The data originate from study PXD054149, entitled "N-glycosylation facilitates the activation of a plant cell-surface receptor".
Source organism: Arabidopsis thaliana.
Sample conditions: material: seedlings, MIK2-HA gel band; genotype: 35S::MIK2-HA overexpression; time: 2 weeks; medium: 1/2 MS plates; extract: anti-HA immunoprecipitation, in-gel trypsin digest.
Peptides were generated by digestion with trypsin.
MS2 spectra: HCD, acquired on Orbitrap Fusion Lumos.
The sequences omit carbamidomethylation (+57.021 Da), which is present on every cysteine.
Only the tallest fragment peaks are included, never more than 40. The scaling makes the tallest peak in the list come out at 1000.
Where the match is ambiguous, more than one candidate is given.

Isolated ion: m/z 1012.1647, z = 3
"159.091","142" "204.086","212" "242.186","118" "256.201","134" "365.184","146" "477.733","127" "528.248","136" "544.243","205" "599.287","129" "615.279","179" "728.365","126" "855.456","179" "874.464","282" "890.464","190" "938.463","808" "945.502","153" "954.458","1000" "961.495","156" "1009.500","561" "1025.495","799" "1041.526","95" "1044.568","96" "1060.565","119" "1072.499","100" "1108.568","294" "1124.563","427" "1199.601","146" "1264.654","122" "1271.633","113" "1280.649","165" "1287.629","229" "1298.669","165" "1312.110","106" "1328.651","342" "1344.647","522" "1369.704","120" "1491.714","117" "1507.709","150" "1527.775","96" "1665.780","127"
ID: LLKPDSSNWSAVAGTYGYVAP[Oxidation]ELAYAM[Oxidation]K (25%)
Neutral mass: 3033.472 Da
Explained peaks: 159.091 imm W, 242.186 internal-LK, 365.184 y3, 477.733 y8^2, 528.248 y4, 599.287 y5, 855.456 b8, 890.464 y8-CH4SO, 954.458 y8, 961.495 y9-CH4SO, 1025.495 y9, 1041.526 b9, 1060.565 y10-CH4SO, 1124.563 y10, 1199.601 b11, 1280.649 b12-H2O, 1287.629 y11, 1298.669 b12, 1344.647 y12, 1369.704 b13, 1507.709 y13, 1527.775 b15, 1665.780 y15